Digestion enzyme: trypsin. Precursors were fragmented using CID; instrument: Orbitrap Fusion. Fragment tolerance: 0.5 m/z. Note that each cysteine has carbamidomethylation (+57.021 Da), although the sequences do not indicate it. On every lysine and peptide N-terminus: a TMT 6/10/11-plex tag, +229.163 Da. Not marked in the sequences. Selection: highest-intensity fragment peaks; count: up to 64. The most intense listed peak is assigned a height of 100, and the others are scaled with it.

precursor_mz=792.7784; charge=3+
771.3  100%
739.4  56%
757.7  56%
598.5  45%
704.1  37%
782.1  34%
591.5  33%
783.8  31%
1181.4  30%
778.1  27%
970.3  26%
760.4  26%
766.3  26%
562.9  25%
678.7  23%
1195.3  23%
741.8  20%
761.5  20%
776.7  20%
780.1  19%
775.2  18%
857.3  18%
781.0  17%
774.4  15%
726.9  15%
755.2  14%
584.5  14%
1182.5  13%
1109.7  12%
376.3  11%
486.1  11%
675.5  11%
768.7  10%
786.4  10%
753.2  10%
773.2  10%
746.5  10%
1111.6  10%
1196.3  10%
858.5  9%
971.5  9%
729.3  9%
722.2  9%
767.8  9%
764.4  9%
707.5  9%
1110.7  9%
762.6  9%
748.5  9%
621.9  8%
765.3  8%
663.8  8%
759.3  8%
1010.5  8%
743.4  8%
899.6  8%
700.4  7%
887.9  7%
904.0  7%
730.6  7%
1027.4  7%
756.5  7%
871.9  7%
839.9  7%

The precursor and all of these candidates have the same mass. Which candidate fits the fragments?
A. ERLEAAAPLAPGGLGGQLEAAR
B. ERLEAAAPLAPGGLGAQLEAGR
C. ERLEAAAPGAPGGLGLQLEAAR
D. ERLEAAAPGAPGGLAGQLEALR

Chosen: D (ERLEAAAPGAPGGLAGQLEALR). Matched b and y ions by option: 11 for A, 11 for B, 16 for C and 18 for D.

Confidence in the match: high
Fragment ions: 739.4 = y16++; 598.5 = b10++; 704.1 = y15++ or b13++; 591.5 = y12++; 1181.4 = y12; 970.3 = y9 or b7; 760.4 = b14++; 562.9 = b9++; 1195.3 = b10; 775.2 = y17++; 857.3 = y8; 1182.5 = y12 M+1; 675.5 = b12++; 786.4 = y7; 1196.3 = b10 M+1; 729.3 = y6; 899.6 = b6; 1027.4 = y10